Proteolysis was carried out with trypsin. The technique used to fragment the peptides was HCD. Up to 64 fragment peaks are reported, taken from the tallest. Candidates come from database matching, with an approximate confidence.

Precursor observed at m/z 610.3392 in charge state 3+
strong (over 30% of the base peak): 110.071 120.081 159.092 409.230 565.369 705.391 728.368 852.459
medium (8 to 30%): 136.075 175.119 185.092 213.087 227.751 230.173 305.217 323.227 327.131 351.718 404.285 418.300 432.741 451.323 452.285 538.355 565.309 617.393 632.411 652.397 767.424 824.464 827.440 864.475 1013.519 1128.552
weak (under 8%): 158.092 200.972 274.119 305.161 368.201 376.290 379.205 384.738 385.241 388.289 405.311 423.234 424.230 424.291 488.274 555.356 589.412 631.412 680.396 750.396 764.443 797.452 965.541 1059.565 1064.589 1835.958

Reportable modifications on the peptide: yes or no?
Yes. The peptide carries the following: a TMTpro tag on the N-terminus and a TMTpro tag on K10.

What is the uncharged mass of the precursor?
The calculation (m/z − 1.00728) × 3 returns 1827.996 Da.

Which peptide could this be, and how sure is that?
[TMTpro]-VWDFIPDNSK[TMTpro]
Match confidence: very strong, 99%
Alternatives: nothing close

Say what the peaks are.
m/z 705.391: b3+
m/z 120.081: immonium F
m/z 852.459: b4+
m/z 159.092: immonium W
m/z 404.285: b1+
m/z 864.475: y5+
m/z 213.087: internal PD
m/z 652.397: y3+
m/z 451.323: y1+
m/z 767.424: y4+
m/z 305.217: intact tag
m/z 432.741: y5++
m/z 538.355: y2+
m/z 824.464: a4+
m/z 185.092: internal PD-CO
m/z 327.131: internal PDN
m/z 965.541: b5+
m/z 750.396: y4-NH3+
m/z 376.290: a1+
m/z 424.230: y5-NH3++
Probable second peptide in the scan: [TMTpro]-FIHDWVYSGVFR (3+, m/z 610.66): y1+ 175.119, y5+ 565.309, b2+ 565.369, y7+ 827.440, y8+ 1013.519, y9+ 1128.552